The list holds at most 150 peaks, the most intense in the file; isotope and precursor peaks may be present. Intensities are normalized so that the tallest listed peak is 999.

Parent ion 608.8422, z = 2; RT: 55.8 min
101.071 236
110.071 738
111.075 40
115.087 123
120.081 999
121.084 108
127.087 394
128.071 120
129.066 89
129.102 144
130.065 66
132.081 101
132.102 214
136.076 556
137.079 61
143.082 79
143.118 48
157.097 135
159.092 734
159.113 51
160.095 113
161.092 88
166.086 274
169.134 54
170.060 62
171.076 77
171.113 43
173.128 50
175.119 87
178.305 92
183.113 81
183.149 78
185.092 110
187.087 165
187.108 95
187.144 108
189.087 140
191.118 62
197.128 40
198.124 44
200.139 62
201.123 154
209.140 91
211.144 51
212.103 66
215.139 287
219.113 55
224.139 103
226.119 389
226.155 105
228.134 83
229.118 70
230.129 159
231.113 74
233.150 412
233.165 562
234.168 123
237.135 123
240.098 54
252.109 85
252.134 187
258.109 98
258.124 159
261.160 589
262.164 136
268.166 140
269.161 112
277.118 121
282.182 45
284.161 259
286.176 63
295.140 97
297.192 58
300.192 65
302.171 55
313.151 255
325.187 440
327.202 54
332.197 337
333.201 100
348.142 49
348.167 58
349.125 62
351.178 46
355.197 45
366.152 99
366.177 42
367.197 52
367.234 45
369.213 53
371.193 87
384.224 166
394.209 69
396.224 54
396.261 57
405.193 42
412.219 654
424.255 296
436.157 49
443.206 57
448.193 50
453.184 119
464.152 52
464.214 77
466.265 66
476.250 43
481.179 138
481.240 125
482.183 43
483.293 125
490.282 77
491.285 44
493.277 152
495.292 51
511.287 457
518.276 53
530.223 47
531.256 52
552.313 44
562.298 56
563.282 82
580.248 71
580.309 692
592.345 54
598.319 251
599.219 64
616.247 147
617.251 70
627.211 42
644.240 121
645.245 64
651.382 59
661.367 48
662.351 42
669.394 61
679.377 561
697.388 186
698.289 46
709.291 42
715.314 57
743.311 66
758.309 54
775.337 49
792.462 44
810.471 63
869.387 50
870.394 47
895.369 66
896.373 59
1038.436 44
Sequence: SPQVVSVISSTL, probability 0.99
Theoretical neutral mass: 1215.6711 Da; Matched intensity: 31%; Observed mass: 1215.670 Da; Stretches of unproven order: S1-P2
Ion assignments: Imm-Q 101.071; y1 132.102; a2 157.097; b2 185.092; y2-H2O 215.139; y2 233.150; internal-VVS-H2O 268.166; internal-SVI-H2O 282.182; internal-VVS 286.176; b3-H2O 295.140; internal-SVI 300.192; y3-H2O 302.171; b3 313.151; internal-PQV 325.187; internal-QVV 327.202; a4 384.224; b4-H2O 394.209; b4 412.219; internal-PQVV 424.255; a5 483.293; b5-H2O 493.277; b5 511.287; b6-H2O 580.309; b6 598.319; a7 669.394; b7-H2O 679.377; b7 697.388; b8-H2O 792.462; b8 810.471

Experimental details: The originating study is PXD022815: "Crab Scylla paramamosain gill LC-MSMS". Source organism: Scylla paramamosain. Protease: trypsin. MS/MS on Orbitrap Fusion Lumos, fragmentation by HCD.